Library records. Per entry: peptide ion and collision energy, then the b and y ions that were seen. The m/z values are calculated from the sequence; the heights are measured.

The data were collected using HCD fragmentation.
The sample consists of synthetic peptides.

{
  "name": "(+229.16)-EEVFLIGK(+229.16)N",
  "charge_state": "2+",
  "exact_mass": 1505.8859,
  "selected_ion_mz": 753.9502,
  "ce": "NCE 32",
  "ms2": [[359.213, 0.420, "b1"], [488.255, 0.830, "b2"], [490.319, 0.110, "y2"], [547.340, 0.860, "y3"], [587.324, 0.740, "b3"], [660.424, 0.500, "y4"], [687.924, 0.560, "b8++"], [734.392, 0.830, "b4"], [773.508, 0.390, "y5"], [847.476, 1.000, "b5"], [920.577, 0.610, "y6"], [960.560, 0.670, "b6"], [1017.582, 0.100, "b7"], [1019.645, 0.270, "y7"], [1148.688, 0.210, "y8"]]
}

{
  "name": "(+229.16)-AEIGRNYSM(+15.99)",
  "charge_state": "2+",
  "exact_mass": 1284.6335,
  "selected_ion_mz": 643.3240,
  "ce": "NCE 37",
  "ms2": [[166.053, 0.279, "y1"], [253.085, 0.279, "y2"], [301.207, 0.368, "b1"], [378.732, 0.544, "b5++"], [430.250, 1.000, "b2"], [435.753, 0.323, "b6++"], [517.285, 0.191, "b7++"], [543.334, 0.588, "b3"], [560.801, 0.618, "b8++"], [600.355, 0.441, "b4"], [756.457, 0.074, "b5"], [856.398, 0.088, "y7"], [985.441, 0.118, "y8"]]
}

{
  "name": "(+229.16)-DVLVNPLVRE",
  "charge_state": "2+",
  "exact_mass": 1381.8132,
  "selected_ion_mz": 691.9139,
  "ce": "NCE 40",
  "ms2": [[148.060, 0.020, "y1"], [304.162, 0.140, "y2"], [345.197, 1.000, "b1"], [403.230, 0.080, "y3"], [444.266, 0.570, "b2"], [557.350, 0.810, "b3"], [613.367, 0.200, "y5"], [656.418, 0.440, "b4"], [727.410, 0.090, "y6"], [770.461, 0.740, "b5"], [826.478, 0.090, "y7"], [867.514, 0.020, "b6"], [939.562, 0.080, "y8"], [980.598, 0.040, "b7"], [1038.631, 0.090, "y9"], [1079.666, 0.020, "b8"]]
}

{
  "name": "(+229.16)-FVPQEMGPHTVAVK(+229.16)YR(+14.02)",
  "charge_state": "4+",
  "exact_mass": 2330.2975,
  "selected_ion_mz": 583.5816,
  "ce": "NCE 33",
  "ms2": [[189.135, 0.180, "y1"], [352.198, 0.020, "y2"], [377.239, 0.150, "b1"], [404.766, 0.020, "y4++"], [406.250, 0.140, "y8+++"], [438.601, 0.330, "y9+++"], [440.284, 0.060, "y5++"], [457.608, 0.310, "y10+++"], [476.307, 1.000, "b2"], [489.819, 0.180, "y6++"], [501.289, 0.730, "y11+++"], [540.342, 0.550, "y7++"], [544.303, 0.070, "y12+++"], [608.872, 0.330, "y8++"], [619.340, 0.250, "y14+++"], [626.821, 0.070, "b9++"], [652.363, 0.040, "y15+++"], [657.398, 0.530, "y9++"], [660.710, 0.080, "b14+++"], [685.909, 0.760, "y10++"], [701.418, 0.270, "b4"], [715.064, 0.060, "b15+++"], [751.429, 0.360, "y11++"], [815.950, 0.190, "y12++"], [830.461, 0.440, "b5"], [879.561, 0.040, "y5"], [879.980, 0.040, "y13++"], [928.506, 0.070, "y14++"], [961.501, 0.080, "b6"], [1018.523, 0.110, "b7"]]
}

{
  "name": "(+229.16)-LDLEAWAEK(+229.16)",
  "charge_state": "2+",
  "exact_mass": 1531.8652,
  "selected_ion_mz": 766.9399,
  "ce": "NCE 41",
  "ms2": [[343.254, 0.200, "b1"], [376.276, 0.360, "y1"], [458.281, 1.000, "b2"], [505.318, 0.190, "y2"], [571.365, 0.210, "b3"], [576.355, 0.270, "y3"], [700.408, 0.610, "b4"], [762.435, 0.210, "y4"], [771.445, 0.450, "b5"], [833.472, 0.160, "y5"], [957.524, 0.120, "b6"], [962.514, 0.070, "y6"], [1028.561, 0.100, "b7"], [1075.599, 0.070, "y7"], [1157.604, 0.050, "b8"], [1190.625, 0.060, "y8"]]
}

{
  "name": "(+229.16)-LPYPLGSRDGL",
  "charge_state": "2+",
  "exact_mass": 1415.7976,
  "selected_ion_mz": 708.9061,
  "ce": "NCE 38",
  "ms2": [[132.102, 0.010, "y1"], [189.123, 0.010, "y2"], [343.254, 1.000, "b1"], [407.725, 0.050, "y8++"], [440.307, 0.050, "b2"], [460.251, 0.020, "y4"], [489.256, 0.010, "y9++"], [537.783, 0.010, "y10++"], [547.283, 0.020, "y5"], [557.335, 0.040, "b8++"], [603.370, 0.230, "b3"], [604.305, 0.050, "y6"], [614.848, 0.060, "b9++"], [643.359, 0.020, "b10++"], [717.389, 0.030, "y7"], [813.507, 0.050, "b5"], [814.442, 0.250, "y8"], [870.529, 0.030, "b6"], [957.561, 0.010, "b7"], [977.505, 0.050, "y9"], [1074.558, 0.810, "y10"]]
}

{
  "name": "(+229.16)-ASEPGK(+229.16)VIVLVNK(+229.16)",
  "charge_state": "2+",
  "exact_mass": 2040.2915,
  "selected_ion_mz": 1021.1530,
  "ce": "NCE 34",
  "ms2": [[301.207, 0.300, "b1"], [376.276, 0.550, "y1"], [388.239, 0.340, "b2"], [490.319, 0.700, "y2"], [514.811, 0.130, "b6++"], [517.282, 0.920, "b3"], [564.345, 0.200, "b7++"], [589.387, 0.450, "y3"], [614.335, 0.070, "b4"], [620.887, 0.340, "b8++"], [670.421, 0.480, "b9++"], [671.356, 0.080, "b5"], [685.979, 0.030, "y8++"], [702.471, 0.510, "y4"], [714.489, 0.020, "y9++"], [726.963, 0.320, "b10++"], [763.016, 1.000, "y10++"], [776.497, 0.130, "b11++"], [801.540, 0.370, "y5"], [827.537, 0.100, "y11++"], [833.519, 0.080, "b12++"], [871.053, 0.190, "y12++"], [914.624, 0.350, "y6"], [1013.692, 0.230, "y7"], [1028.614, 0.640, "b6"], [1127.682, 0.580, "b7"], [1240.767, 0.620, "b8"], [1339.835, 0.580, "b9"], [1427.971, 0.060, "y9"], [1452.919, 0.420, "b10"], [1525.024, 0.400, "y10"], [1551.987, 0.230, "b11"], [1666.030, 0.130, "b12"], [1741.099, 0.050, "y12"]]
}

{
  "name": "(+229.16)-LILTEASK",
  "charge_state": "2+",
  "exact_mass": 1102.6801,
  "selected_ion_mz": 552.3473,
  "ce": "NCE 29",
  "ms2": [[147.113, 0.410, "y1"], [234.145, 0.660, "y2"], [305.182, 0.420, "y3"], [343.254, 0.140, "b1"], [434.225, 0.040, "y4"], [456.338, 0.170, "b2"], [535.272, 0.030, "y5"], [569.422, 0.310, "b3"], [648.356, 0.030, "y6"], [670.470, 0.280, "b4"], [799.513, 1.000, "b5"], [870.550, 0.840, "b6"], [957.582, 0.620, "b7"]]
}

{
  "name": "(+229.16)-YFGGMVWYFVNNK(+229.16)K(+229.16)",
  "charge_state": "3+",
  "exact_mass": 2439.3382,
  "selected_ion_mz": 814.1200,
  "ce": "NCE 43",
  "ms2": [[376.276, 0.830, "y1"], [393.234, 0.650, "b1"], [424.292, 0.060, "y3++"], [481.313, 0.090, "y4++"], [530.848, 0.090, "y5++"], [540.302, 0.210, "b2"], [597.323, 0.340, "b3"], [604.382, 0.060, "y6++"], [654.345, 0.620, "b4"], [685.913, 0.110, "y7++"], [733.534, 0.110, "y2"], [778.953, 0.060, "y8++"], [785.385, 1.000, "b5"], [828.487, 0.040, "y9++"], [847.577, 0.110, "y3"], [884.454, 0.910, "b6"], [961.620, 0.210, "y4"], [1060.688, 0.120, "y5"], [1070.533, 0.220, "b7"], [1207.756, 0.140, "y6"], [1233.596, 0.130, "b8"], [1370.820, 0.060, "y7"], [1380.665, 0.060, "b9"]]
}